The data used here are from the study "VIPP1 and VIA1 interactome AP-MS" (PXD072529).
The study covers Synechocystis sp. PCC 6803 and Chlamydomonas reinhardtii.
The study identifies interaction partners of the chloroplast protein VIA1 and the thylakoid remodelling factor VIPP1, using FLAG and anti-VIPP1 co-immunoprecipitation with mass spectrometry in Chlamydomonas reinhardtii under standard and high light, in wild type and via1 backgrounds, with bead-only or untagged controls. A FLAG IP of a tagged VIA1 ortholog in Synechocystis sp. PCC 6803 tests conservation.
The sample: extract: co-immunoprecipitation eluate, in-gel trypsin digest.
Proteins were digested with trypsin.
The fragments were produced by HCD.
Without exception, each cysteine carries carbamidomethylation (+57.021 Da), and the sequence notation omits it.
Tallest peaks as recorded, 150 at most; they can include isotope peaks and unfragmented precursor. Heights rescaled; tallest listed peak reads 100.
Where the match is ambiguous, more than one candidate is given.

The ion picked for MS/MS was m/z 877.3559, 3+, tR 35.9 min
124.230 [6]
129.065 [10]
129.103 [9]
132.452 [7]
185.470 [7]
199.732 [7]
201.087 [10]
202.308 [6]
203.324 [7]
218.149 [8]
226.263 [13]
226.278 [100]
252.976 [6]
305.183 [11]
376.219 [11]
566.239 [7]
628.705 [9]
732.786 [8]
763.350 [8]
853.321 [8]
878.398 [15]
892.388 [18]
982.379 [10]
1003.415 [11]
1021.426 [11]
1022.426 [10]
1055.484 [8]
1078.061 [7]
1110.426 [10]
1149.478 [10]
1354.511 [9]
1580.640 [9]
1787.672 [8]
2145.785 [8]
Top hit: GAAEEEHEEQDQQQEEEEEASAK (firm, 99%)
Mods: none | Elemental formula: C103H156N30O51 | Calculated monoisotopic mass: 2629.0536 Da | Precursor mass error: -2.9 ppm | Explained intensity: 40% | Backbone bonds with an ion: 11 of 22 | Protein match: Uncharacterized protein (CHLRE_07g350350v5, A8IU61) | Measured neutral mass: 2629.046 Da | Order not fixed by the main ion series: G1-A2, A3-E8, D11-Q13, A22-K23
Ion assignments:
129.07,b2+
129.10,y1-H2O+
218.15,y2+
305.18,y3+
376.22,y4+
566.24,y10-H2O++
732.79,b13-NH3++
763.35,y7+
853.32,b8+
892.39,y8+
982.38,b9+
1003.42,y9-H2O+
1021.43,y9+
1022.43,y9+ 13C
1110.43,b10+
1149.48,y10+